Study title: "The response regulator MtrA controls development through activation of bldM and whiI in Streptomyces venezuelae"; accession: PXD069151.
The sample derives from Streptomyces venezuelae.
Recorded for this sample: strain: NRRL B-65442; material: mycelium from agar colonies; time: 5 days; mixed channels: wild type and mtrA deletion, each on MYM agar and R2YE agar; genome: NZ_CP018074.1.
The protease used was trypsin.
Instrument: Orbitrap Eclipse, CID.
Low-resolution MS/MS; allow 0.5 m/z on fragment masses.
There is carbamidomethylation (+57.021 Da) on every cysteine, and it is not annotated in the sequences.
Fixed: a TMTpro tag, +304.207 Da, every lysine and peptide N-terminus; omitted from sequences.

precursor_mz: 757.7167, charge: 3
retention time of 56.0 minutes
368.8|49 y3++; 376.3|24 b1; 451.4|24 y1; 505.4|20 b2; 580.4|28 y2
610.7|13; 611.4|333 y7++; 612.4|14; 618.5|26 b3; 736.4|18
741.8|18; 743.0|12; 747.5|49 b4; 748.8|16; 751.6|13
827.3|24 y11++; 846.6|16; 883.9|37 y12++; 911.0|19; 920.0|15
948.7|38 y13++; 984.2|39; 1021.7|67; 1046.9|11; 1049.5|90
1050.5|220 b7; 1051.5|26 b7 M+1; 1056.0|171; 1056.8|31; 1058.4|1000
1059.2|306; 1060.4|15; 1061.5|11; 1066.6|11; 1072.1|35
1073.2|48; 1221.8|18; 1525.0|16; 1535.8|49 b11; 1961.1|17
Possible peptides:
1. AEIESTDS[-18.0106]DWDREK (prob. 30%)
2. AEIESTDSD[-18.0106]WDREK (prob. 30%)
3. AEIESTDSDWD[-18.0106]REK (prob. 30%)
Same sequence; the site is what is uncertain.
Protein: Chaperonin GroEL (groL, A0A5P2ART4)
Residues: 351-364